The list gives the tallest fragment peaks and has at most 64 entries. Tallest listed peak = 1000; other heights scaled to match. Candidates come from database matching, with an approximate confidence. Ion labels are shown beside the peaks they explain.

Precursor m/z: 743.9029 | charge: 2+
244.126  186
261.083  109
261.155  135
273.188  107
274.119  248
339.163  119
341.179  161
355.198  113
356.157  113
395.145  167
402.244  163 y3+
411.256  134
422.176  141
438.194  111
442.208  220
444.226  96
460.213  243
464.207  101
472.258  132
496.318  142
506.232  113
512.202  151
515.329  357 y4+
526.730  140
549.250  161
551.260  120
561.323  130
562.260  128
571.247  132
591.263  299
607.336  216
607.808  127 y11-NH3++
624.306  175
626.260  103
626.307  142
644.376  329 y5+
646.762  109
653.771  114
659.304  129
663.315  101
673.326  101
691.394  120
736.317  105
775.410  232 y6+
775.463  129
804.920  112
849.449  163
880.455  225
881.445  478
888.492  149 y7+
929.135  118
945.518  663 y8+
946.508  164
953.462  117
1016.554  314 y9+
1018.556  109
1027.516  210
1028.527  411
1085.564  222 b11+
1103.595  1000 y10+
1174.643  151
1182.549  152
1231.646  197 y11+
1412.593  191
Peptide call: AAIQSAGLMEILNR
Certainty: 99%
Modified residues: none
Calculated mass: 1485.7973 Da
Precursor mass error: -4.1 ppm
Intensity explained: 31%
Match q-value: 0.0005
Protein match: Transforming growth factor-beta-induced protein ig-h3 (Tgfbi, P82198)
Protein positions: 520-533
Organism: Mus musculus
Observed mass: 1485.791 Da
Specificity: one end was not made by the enzyme

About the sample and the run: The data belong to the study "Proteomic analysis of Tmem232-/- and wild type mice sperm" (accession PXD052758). Sample source (organism): Mus musculus. Experimental condition: material: sperm from caudal epididymis; time: 8 weeks old; multiplexed genotypes: Tmem232 knockout and wild type. The sample was digested using trypsin. The spectra were recorded on timsTOF Pro. The software merged each recognised isotope cluster into one peak at charge 1.